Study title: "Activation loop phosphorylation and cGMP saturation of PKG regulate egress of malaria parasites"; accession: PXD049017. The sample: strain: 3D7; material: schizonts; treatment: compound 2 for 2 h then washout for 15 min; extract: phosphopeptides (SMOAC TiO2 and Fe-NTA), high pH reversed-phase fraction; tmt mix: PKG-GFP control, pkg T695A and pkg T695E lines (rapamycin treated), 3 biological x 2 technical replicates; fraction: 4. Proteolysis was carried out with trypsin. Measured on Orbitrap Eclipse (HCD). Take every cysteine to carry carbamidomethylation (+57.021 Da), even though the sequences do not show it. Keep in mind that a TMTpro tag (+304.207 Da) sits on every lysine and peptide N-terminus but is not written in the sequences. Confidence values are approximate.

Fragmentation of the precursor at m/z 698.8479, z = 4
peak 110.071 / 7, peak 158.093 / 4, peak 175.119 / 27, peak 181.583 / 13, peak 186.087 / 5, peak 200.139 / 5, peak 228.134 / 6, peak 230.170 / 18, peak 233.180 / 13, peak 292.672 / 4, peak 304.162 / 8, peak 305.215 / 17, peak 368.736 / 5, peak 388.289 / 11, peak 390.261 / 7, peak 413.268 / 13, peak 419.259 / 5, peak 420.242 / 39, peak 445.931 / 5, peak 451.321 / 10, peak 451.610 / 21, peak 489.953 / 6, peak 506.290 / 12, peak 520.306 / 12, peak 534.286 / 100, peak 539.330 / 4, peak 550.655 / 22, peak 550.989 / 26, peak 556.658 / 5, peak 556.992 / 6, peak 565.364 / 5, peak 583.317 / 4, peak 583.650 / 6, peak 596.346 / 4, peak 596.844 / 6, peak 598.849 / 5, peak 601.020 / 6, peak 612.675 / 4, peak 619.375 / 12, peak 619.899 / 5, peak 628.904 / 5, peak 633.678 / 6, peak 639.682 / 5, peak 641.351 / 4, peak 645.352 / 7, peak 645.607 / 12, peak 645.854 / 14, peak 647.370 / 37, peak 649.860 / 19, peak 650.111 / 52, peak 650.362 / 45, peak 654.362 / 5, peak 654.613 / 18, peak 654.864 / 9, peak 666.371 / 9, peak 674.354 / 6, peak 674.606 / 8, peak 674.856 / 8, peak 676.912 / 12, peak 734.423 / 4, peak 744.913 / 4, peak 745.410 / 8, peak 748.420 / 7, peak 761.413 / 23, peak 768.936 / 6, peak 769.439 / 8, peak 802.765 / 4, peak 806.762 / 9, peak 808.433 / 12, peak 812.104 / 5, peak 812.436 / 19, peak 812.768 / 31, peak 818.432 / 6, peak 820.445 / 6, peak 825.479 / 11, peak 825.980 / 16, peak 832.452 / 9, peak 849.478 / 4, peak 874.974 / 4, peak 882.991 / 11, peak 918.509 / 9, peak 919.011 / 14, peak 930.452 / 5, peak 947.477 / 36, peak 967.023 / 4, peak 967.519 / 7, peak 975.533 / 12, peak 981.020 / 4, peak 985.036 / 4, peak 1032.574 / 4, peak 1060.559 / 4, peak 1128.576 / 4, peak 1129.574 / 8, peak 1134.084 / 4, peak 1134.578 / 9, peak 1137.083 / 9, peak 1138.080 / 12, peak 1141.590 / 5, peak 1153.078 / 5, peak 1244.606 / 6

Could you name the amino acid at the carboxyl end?
Arginine, written R.

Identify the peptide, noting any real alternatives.
DNINADLS[Phospho]DDS[Phospho]KKER - 99%

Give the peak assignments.
* 534.286 = b(2)+
* 420.242 = b(1)+
* 647.370 = b(3)+
* 947.477 = b(6)+
* 175.119 = y(1)+
* 761.413 = b(4)+
* 305.215 = intact tag
* 506.290 = a(2)+
* 619.375 = a(3)+
* 1138.080 = y(14)-H3PO4++
* 676.912 = y(6)-H3PO4++
* 832.452 = b(5)+
* 674.856 = precursor-H3PO4++++ 2nd isotope
* 1129.574 = b(8)-H3PO4+
* 674.606 = precursor-H3PO4++++ isotope
* 304.162 = y(2)+
* 390.261 = y(4)+++
* 1244.606 = b(9)-H3PO4+
* 674.354 = precursor-H3PO4++++
* 368.736 = y(3)++
* 930.452 = b(6)-NH3+
* 445.931 = y(5)+++
* 1060.559 = b(7)+
* 158.093 = y(1)-NH3+
* 734.423 = y(7)-H3PO4++

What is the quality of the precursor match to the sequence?
Against the calculated m/z of 698.8476, the error is +0.5 ppm.

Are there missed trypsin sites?
The count is 2, after K12 and K13.

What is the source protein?
Uncharacterized protein (PF3D7_1327300, A0A5K1K8E0), residues 5 to 19.

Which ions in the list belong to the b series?
b1, b2, b3, b4, b5, b6 and b7.